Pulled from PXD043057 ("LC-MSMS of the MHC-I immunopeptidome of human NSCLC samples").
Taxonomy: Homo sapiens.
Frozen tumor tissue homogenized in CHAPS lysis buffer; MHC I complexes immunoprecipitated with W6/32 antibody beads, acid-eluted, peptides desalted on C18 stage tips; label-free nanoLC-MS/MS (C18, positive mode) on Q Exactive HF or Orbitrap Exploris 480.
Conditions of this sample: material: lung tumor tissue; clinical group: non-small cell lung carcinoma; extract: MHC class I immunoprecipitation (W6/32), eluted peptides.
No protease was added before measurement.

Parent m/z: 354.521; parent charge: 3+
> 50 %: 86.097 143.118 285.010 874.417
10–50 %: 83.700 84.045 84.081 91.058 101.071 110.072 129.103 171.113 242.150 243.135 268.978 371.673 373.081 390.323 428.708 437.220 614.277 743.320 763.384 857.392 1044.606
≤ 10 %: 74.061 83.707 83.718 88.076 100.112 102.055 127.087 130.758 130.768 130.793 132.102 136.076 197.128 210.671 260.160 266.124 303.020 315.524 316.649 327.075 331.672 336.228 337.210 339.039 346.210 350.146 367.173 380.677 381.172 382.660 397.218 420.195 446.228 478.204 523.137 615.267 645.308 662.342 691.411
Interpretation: GLQTHQHQL (prob. 99%)
Mods: none
Calculated monoisotopic mass: 1060.5414 Da
Intensity explained: 44%
Backbone bonds with an ion: 6 of 8
Protein: Homeobox protein SIX1 (SIX1, Q15475)
Organism: Homo sapiens
Precursor neutral mass: 1060.541 Da
Order taken from the database: G1-L2, H5-Q6
Fragment assignments: {"y1": 132.102, "y2": 260.160, "y3": 397.218, "y5": 662.342, "y5++": 331.672, "y6": 763.384, "y7++": 446.228, "b2": 171.113, "y2-H2O": 242.150, "y2-NH3": 243.135, "y5-NH3": 645.308, "y7-NH3": 874.417, "y7-H2O++": 437.220, "a2": 143.118, "internal-QTH": 367.173, "imm(T)": 74.061, "imm(Q-NH3)": 84.045, "imm(L/I)": 86.097, "imm(Q)": 101.071, "imm(H)": 110.072}